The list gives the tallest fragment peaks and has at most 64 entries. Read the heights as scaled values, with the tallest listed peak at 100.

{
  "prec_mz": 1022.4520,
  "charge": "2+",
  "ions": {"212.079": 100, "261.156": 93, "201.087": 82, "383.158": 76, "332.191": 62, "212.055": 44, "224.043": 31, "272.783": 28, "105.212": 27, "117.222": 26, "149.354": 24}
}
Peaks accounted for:
mz,ion
261.156,y3
383.158,b4
332.191,y4
ID: [-17.0265]-QAAEVC[+71.0371]GGGGGGRPDM[+15.9949]AQAGGK
Probability: 0.60
Observed mass: 2042.889 Da

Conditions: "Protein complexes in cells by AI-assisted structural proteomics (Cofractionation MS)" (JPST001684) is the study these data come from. Species: Bacillus subtilis subsp. subtilis str. 168. Conditions of this sample: strain: 168. Digested with trypsin. The instrument was Q Exactive.